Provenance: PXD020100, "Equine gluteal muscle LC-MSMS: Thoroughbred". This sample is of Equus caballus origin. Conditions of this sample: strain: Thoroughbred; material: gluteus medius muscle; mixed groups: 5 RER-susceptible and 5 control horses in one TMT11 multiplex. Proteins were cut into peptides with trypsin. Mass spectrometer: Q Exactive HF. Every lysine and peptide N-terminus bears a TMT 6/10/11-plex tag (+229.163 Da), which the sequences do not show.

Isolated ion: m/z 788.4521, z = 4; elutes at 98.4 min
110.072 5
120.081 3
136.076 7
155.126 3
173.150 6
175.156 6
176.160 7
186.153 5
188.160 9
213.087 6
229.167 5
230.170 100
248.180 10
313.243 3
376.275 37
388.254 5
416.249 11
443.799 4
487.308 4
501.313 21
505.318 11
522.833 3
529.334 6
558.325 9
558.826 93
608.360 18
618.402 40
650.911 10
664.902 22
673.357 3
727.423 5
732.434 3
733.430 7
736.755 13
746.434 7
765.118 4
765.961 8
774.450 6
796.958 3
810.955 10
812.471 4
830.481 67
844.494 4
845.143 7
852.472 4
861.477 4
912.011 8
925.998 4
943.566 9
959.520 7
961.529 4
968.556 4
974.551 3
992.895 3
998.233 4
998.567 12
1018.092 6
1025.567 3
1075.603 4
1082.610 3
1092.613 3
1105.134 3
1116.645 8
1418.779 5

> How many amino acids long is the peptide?
Length: 18 residues.

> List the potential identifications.
#1 WLKDDVLYETEKLPDLEK 99%

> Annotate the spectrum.
136.076 [immonium Y], 213.087 [internal-PD], 230.170 [cleaved tag], 376.275 [y1], 388.254 [a1], 416.249 [b1], 443.799 [b3(2+)], 487.308 [y2-H2O], 501.313 [b4(2+)], 505.318 [y2], 529.334 [b2], 558.826 [b5(2+)], 608.360 [b6(2+)], 618.402 [y3], 650.911 [y7(2+)], 664.902 [b7(2+)], 733.430 [y4], 736.755 [b12(3+)], 746.434 [b8(2+)], 765.961 [y9(2+)], 774.450 [b13(3+)], 810.955 [b9(2+)], 812.471 [y5-H2O], 830.481 [y5], 845.143 [b15(3+)], 852.472 [b10-H2O(2+)], 861.477 [b10(2+)], 912.011 [y11(2+)], 925.998 [b11(2+)], 943.566 [y6], 968.556 [y12(2+)], 1018.092 [y13(2+)], 1075.603 [y14(2+)], 1116.645 [b5]

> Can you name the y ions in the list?
y1, y2, y3, y4, y5, y6, y7, y9, y11, y12, y13 and y14.